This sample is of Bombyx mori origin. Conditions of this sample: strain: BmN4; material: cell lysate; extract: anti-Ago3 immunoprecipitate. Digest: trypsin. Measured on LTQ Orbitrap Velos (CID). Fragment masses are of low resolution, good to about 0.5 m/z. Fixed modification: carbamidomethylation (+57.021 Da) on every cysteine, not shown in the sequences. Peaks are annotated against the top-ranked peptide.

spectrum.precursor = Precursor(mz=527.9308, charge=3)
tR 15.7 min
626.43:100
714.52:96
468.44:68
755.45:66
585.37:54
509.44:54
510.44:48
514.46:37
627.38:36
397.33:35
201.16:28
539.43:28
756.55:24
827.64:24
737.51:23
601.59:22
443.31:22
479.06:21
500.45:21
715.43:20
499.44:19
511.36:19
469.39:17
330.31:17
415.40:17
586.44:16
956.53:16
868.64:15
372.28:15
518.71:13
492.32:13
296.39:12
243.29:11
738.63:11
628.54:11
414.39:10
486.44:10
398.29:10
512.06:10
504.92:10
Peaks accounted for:
397.33 y3
468.44 y4
539.43 y5
626.43 y6
755.45 y7
868.64 y8
499.44 y9^2
201.16 b2
330.31 b3
443.31 b4
514.46 b5
585.37 b6
714.52 b7
827.64 b8
414.39 b8^2
956.53 b9
479.06 b9^2
737.51 y7-H2O
398.29 y3 iso1
469.39 y4 iso1
586.44 b6 iso1
627.38 y6 iso1
715.43 b7 iso1
738.63 y7-H2O iso1
756.55 y7 iso1
Interpretation: AEEIAAEIESAASYK 99%
Mods: none | Theoretical neutral mass: 1580.7570 Da | Precursor mass error: +8.6 ppm | Explained intensity: 74% | Cleavages seen: 11 of 14 | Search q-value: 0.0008 | Order taken from the database: A1-E2, S13-K15